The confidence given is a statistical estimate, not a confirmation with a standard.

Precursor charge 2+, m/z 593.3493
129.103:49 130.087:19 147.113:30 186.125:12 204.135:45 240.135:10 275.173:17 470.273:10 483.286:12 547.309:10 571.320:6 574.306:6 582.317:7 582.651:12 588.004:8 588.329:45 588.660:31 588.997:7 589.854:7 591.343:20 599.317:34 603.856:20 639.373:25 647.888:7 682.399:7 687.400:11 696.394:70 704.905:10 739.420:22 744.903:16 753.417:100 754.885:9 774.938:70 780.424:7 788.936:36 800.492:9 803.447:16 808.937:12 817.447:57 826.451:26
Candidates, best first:
1. EKQLALDLAGK [0.99]
Molecular formula: C52H92N14O17
Monoisotopic mass: 1184.6765 Da
Explained intensity: 21%
Bond coverage: 4 of 10
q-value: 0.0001
Source protein: Large ribosomal subunit protein bL9 (rplI, A0A8S0Y1P9)
Position in protein: 61-71
Observed mass: 1184.684 Da
Order not fixed by the main ion series: E1-Q3, L4-L8
Matched peaks: y1 +K at 147.113; y2 +G at 204.135; y3 +A at 275.173; y8 at 800.492; y1-H2O at 129.103; y1-NH3 at 130.087; y2-H2O at 186.125; b2-H2O at 240.135; b7-H2O at 780.424

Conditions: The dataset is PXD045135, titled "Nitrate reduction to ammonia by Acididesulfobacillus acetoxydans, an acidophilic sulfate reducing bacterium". Origin (species): Acididesulfobacillus acetoxydans. Recorded for this sample: strain: DSM 29876; material: cells; medium: anoxic basal medium with glycerol and yeast extract; time: mid-exponential phase; treatment: sulfate as electron acceptor (20 mM sulfate). Digestion protease: trypsin. Spectra were recorded on Orbitrap Exploris 480 using HCD fragmentation.